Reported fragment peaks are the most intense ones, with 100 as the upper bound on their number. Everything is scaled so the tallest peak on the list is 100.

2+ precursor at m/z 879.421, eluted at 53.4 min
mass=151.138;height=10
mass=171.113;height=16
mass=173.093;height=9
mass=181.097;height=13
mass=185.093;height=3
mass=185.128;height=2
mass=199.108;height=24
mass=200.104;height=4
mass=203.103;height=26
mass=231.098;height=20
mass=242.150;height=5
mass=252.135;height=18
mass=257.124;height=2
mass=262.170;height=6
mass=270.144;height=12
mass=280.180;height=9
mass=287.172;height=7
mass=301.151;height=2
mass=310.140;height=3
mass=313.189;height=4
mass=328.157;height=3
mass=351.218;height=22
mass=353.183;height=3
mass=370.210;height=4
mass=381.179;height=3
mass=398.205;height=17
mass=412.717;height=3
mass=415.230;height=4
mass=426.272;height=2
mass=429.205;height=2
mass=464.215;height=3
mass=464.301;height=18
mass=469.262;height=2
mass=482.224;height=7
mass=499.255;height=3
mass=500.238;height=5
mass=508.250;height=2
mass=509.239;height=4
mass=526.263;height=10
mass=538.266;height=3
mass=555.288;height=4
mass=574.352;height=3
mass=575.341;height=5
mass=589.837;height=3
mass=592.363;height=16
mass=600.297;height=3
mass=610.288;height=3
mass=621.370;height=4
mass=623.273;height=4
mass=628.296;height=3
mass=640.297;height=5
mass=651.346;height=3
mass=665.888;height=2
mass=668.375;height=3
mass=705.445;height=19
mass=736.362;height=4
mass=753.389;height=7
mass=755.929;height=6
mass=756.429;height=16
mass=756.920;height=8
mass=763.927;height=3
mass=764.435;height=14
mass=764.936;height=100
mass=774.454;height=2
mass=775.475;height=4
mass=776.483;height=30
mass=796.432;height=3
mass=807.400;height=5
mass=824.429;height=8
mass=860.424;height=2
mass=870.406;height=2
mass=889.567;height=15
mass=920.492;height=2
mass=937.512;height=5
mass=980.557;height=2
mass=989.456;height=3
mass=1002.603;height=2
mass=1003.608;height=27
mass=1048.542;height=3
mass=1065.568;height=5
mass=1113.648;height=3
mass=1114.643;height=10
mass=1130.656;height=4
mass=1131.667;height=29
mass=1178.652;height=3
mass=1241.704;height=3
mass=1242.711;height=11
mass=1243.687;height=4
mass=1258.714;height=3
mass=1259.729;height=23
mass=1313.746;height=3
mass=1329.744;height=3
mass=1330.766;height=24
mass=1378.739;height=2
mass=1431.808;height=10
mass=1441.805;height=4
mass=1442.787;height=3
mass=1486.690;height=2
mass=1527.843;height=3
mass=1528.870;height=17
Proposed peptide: TAVDGPDLEM[+15.9949]LTGQER[+10.0083]
How sure: 0.45
Competing matches: anything else, 0.55
Identified fragments:
ion	m/z
b2	173.093
y1	185.128
y4-NH3	482.224
y4	499.255
y5	600.297
y7	860.424
p-H2O++	870.406
y8	989.456
y13	1486.690

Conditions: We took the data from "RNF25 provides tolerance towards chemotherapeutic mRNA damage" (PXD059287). Biological source: Homo sapiens. Sample conditions: strain: HAP1; material: cells; dose: 5 µM; time: 4 hours; extract: diGly (ubiquitin remnant) peptide enrichment. The sample was digested using trypsin. Spectra from Q Exactive Plus, fragmentation method HCD.